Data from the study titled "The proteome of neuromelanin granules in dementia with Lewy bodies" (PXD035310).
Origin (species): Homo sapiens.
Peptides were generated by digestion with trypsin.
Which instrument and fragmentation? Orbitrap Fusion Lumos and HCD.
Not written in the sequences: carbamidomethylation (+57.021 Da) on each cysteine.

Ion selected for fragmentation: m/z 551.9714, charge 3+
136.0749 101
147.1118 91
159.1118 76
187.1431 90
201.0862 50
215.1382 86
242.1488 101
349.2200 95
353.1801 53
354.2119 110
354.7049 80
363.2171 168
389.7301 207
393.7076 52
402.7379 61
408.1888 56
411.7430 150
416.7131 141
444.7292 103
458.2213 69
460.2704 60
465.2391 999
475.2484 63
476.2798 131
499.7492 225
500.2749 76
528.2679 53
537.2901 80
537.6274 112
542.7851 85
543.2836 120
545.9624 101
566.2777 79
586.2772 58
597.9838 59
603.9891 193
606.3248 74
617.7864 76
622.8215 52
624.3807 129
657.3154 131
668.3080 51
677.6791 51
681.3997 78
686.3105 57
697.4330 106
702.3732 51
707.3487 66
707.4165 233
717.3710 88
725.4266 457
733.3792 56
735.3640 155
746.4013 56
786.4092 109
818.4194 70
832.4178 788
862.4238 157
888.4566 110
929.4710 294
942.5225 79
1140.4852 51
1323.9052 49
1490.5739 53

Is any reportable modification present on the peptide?
No, there is none to report.

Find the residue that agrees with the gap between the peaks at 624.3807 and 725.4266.
With a residue mass of 101.0477, threonine (T) matches the gap of 101.0459.

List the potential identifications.
KRPLETPPEVVCTK
Assignment confidence: very high
Other possibilities: none in contention

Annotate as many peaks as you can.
{"147.1118": "y(1)", "354.2119": "b(6)-H2O 2+", "354.7049": "b(6)-NH3 2+", "363.2171": "b(6) 2+", "402.7379": "b(7)-H2O 2+", "408.1888": "y(3)", "411.7430": "b(7) 2+", "416.7131": "y(7) 2+", "460.2704": "b(8) 2+", "465.2391": "y(8) 2+", "545.9624": "precursor-H2O 3+", "606.3248": "y(5)", "624.3807": "b(5)", "686.3105": "int(PEVVCT)", "697.4330": "a(6)", "707.4165": "b(6)-H2O", "725.4266": "b(6)", "735.3640": "y(6)", "832.4178": "y(7)", "929.4710": "y(8)"}

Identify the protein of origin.
RNA-binding protein Nova-2 (NOVA2, Q9UNW9), residues 10 to 23.

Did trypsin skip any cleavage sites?
1 skipped, after K1.

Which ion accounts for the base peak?
m/z: 465.2391 | Ion: y(8) 2+ | Description: the last 8 residues (PPEVVCTK), charge 2+